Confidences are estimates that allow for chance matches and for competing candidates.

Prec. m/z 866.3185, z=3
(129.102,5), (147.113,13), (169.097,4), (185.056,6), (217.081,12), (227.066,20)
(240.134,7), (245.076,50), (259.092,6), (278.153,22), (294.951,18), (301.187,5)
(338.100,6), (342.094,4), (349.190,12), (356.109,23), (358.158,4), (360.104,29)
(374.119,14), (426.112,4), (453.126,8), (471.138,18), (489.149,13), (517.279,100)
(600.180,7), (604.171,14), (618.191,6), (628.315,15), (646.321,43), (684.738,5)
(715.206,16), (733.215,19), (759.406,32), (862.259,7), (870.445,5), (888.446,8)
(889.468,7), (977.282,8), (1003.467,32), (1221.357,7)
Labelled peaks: 147.113 [y1]; 278.153 [y2]; 349.190 [y3]; 517.279 [y5]; 646.321 [y6]; 759.406 [y7]; 888.446 [y8]; 1003.467 [y9]; 245.076 [b2]; 374.119 [b3]; 618.191 [b5]; 733.215 [b6]; 862.259 [b7]; 977.282 [b8]; 1221.357 [b10]; 129.102 [y1-H2O]; 628.315 [y6-H2O]; 870.445 [y8-H2O]; 227.066 [b2-H2O]; 356.109 [b3-H2O]; 600.180 [b5-H2O]; 715.206 [b6-H2O]; 217.081 [a2]; 169.097 [internal PA]; 240.134 [internal PAA]; 259.092 [internal EE]; 342.094 [internal EDD-H2O]; 358.158 [internal DEI]; 360.104 [internal EDD]; 489.149 [internal DEED]
Shortlist:
  EDEEDDEDEDEDEDEIEPAAMK	0.99
PTMs: none | Molecular formula: C101H149N23O55S | Theoretical neutral mass: 2595.9290 Da | Precursor mass error: +1.8 ppm | Matched intensity: 86% | Protein's organism: Homo sapiens

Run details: Origin (species): Homo sapiens. Fragmented using HCD.